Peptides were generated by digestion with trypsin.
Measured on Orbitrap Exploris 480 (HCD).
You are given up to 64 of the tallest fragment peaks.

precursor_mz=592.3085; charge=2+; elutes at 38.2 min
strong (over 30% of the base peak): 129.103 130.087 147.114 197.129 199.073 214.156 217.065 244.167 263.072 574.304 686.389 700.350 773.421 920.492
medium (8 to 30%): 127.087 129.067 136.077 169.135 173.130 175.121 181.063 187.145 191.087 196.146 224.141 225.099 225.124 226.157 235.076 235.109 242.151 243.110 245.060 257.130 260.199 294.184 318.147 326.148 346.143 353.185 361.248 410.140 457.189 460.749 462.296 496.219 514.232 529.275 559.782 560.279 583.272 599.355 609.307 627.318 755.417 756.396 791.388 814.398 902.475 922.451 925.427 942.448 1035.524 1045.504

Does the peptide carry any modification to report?
The answer is no.

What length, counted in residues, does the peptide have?
The peptide is 10 residues long.

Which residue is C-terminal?
Lysine [K].

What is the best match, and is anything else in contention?
1. QLQNPNNMPK 90%

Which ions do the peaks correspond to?
147.114 [y_1]; 244.167 [y_2]; 700.350 [y_6]; 814.398 [y_7]; 942.448 [y_8]; 242.151 [b_2]; 129.103 [y_1-H2O]; 130.087 [y_1-NH3]; 226.157 [y_2-H2O]; 925.427 [y_8-NH3]; 224.141 [b_2-H2O]; 225.124 [b_2-NH3]; 353.185 [b_3-NH3]; 791.388 [b_7-H2O]; 214.156 [a_2]; 326.148 [int NPN]; 457.189 [int PNNM]

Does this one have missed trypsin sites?
None.

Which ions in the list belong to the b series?
b2.